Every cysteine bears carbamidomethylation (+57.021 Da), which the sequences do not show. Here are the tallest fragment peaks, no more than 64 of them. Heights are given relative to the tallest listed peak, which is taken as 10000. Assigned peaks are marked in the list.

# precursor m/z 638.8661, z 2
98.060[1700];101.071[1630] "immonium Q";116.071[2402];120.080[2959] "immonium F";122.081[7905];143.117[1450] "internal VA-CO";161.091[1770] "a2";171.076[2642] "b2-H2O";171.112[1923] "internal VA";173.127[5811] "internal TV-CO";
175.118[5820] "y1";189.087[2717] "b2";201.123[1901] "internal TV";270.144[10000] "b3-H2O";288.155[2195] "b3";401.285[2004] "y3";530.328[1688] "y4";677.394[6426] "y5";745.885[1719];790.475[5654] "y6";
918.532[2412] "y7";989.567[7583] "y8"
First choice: STVAQLFEILR (99%)
Molecular formula: C58H97N15O17
Calculated monoisotopic mass: 1275.7187 Da
Explained intensity: 83%
Backbone bonds with an ion: 8 of 10
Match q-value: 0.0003
Precursor neutral mass: 1275.718 Da
Order taken from the database: S1-T2

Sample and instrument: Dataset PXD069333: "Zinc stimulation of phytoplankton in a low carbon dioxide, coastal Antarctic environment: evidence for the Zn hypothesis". The proteins underwent trypsin digestion. The experiment used Orbitrap Fusion as its mass spectrometer.